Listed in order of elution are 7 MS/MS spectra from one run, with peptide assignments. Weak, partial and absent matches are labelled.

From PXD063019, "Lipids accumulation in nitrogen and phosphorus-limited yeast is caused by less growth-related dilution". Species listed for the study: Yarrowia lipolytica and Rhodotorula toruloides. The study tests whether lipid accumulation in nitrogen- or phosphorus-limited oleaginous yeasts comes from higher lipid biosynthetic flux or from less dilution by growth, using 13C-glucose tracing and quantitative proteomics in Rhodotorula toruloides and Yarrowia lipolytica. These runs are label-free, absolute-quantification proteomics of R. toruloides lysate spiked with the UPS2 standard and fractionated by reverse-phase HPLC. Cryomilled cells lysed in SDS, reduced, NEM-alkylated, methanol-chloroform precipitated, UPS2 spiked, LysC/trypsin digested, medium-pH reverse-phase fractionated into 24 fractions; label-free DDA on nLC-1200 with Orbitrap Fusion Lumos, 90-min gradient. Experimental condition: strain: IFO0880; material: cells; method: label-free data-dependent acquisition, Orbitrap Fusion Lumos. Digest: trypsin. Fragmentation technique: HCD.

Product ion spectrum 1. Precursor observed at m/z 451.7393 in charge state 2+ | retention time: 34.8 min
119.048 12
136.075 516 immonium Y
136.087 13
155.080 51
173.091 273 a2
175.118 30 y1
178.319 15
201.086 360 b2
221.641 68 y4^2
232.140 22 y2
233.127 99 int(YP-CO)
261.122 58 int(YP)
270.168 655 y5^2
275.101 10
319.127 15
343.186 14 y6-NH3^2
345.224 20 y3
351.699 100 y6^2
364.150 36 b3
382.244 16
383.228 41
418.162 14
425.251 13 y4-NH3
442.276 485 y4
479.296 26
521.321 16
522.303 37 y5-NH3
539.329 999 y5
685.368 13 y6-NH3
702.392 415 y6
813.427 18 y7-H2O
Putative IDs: {"AEYPPLGR": 0.99}
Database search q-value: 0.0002; Neutral mass: 901.464 Da; Stretches of unproven order: A1-E2

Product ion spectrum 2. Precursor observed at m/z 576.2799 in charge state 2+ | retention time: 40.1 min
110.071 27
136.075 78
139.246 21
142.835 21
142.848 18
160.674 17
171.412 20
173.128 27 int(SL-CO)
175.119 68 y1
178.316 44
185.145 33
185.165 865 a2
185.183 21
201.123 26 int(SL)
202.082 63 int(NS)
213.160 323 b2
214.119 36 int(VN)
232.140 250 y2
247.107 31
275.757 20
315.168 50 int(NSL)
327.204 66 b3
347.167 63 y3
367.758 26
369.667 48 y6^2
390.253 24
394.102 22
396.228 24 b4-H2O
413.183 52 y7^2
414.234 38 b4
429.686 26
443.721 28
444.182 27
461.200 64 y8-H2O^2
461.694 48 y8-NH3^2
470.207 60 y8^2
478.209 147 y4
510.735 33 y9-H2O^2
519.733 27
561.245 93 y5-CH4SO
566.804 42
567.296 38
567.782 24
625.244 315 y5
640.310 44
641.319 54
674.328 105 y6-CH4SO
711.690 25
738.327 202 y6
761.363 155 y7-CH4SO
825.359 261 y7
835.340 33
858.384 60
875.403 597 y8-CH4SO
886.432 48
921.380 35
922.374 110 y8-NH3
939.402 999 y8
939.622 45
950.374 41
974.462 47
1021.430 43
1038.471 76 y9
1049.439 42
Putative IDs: {"LVNSLM[+15.9949]MN[+0.9840]GR": 0.98}
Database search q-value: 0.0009; Neutral mass: 1150.545 Da; Stretches of unproven order: none

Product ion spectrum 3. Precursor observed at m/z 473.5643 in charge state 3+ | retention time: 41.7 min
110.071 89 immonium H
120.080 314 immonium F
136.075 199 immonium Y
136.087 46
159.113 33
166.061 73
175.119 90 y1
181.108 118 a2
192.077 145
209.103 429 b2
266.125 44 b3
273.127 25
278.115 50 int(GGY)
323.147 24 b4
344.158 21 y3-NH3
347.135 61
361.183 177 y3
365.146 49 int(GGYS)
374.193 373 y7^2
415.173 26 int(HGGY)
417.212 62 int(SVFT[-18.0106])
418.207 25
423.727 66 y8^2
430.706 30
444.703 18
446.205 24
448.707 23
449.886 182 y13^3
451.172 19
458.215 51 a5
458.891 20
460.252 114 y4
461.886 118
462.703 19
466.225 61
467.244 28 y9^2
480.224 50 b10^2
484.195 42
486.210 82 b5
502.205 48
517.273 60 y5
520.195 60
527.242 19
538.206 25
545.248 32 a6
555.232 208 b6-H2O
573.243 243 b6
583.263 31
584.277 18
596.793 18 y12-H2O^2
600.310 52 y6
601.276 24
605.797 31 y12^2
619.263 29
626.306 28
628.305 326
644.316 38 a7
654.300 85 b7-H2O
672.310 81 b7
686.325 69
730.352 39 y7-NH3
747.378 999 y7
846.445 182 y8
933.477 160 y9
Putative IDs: {"AHGGYSVFT[-18.0106]GVGER": 0.90}
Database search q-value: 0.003; Neutral mass: 1417.671 Da; Stretches of unproven order: G12-E13

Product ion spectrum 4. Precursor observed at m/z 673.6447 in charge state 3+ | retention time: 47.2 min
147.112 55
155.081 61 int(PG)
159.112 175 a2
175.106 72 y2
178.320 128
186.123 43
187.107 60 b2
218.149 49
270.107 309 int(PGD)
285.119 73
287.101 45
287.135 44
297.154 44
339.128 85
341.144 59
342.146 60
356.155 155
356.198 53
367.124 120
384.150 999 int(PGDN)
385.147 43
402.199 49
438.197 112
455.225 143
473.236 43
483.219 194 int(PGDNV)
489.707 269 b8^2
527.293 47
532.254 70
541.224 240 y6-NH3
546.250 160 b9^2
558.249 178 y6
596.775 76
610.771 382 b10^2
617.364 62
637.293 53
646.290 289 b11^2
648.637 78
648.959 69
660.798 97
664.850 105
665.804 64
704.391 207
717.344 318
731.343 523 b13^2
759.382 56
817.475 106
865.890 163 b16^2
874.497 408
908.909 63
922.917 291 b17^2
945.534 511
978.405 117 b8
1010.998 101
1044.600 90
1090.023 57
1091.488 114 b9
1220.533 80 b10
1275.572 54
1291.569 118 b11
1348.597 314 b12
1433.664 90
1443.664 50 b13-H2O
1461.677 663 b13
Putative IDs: {"SVEMHHEQLEAGLPGDNVG": 0.99}
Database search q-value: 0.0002; Neutral mass: 2017.912 Da; Stretches of unproven order: S1-V2, E3-Q8, P14-D16, V18-G19

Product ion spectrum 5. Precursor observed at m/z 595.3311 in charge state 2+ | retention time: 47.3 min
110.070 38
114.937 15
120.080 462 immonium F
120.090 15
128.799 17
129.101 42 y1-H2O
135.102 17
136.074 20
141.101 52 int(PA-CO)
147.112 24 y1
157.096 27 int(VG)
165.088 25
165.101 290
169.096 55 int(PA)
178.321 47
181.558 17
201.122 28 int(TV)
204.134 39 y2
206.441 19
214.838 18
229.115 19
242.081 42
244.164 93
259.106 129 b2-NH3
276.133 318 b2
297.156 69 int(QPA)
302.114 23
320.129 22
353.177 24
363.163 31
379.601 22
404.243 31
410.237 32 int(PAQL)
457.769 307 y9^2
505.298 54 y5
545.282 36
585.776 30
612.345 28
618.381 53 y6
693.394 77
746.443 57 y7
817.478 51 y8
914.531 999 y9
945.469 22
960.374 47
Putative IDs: {"FQPAQLTTVGK": 0.99}
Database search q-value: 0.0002; Neutral mass: 1188.648 Da; Stretches of unproven order: F1-Q2, T7-V9

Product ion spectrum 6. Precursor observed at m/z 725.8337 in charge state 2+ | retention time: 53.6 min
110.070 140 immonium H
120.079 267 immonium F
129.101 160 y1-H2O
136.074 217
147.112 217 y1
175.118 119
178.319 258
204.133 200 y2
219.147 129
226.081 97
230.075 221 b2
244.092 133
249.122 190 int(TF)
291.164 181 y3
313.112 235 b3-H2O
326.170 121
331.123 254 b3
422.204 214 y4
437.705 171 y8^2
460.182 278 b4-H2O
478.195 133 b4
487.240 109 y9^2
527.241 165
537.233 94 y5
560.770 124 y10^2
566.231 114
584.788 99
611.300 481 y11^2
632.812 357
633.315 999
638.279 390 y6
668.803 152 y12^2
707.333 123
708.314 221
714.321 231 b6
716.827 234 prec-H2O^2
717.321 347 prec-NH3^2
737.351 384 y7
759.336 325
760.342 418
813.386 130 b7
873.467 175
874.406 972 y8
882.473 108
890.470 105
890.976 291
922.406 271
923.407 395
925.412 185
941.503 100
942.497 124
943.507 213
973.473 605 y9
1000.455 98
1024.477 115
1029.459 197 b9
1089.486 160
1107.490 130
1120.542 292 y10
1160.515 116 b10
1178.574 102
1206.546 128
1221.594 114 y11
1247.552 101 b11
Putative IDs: {"NDTFVHVTDMSGK": 0.99}
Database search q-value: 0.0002; Neutral mass: 1449.653 Da; Stretches of unproven order: none

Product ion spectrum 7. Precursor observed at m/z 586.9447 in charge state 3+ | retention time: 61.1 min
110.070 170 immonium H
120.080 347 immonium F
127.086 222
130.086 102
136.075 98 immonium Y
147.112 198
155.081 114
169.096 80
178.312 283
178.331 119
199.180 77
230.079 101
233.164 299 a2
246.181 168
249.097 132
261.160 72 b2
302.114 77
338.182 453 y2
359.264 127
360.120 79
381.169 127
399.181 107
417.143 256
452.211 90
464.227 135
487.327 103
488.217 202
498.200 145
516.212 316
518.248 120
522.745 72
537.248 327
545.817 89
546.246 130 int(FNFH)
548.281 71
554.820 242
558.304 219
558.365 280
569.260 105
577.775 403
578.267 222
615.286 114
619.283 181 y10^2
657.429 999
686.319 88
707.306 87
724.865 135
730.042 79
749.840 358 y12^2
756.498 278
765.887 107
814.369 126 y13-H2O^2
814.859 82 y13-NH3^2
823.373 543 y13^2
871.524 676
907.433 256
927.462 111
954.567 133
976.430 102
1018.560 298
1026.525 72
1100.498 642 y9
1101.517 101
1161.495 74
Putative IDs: {"IFNFHPTNSFTDYR": 0.75}
Neutral mass: 1757.812 Da